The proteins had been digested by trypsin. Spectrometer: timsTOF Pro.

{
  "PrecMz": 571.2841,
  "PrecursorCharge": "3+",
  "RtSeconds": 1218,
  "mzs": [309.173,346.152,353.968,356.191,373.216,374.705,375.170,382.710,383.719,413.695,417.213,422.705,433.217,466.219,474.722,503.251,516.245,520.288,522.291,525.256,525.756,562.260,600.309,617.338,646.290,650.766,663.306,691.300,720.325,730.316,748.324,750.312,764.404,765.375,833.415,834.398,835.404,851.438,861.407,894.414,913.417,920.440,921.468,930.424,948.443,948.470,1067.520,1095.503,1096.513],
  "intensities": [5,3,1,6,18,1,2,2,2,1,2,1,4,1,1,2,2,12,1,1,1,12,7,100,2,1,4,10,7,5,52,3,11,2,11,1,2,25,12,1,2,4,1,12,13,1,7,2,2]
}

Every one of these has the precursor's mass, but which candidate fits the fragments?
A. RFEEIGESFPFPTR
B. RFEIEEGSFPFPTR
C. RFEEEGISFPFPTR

C, sequence RFEEEGISFPFPTR. b and y ions with a match: 13 for A, 12 for B and 16 for C.

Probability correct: 0.99
What each peak is: 373.216 (y3), 520.288 (y4), 617.338 (y5), 309.173 (y5++), 764.404 (y6), 382.710 (y6++), 851.438 (y7), 433.217 (b3), 562.260 (b4), 691.300 (b5), 346.152 (b5++), 748.324 (b6), 861.407 (b7), 948.443 (b8), 474.722 (b8++), 1095.503 (b9), 356.191 (y3-NH3), 600.309 (y5-NH3), 417.213 (y7-H2O++), 730.316 (b6-H2O), 930.424 (b8-H2O), 663.306 (a5), 720.325 (a6), 833.415 (a7), 920.440 (a8), 1096.513 (b9 iso1)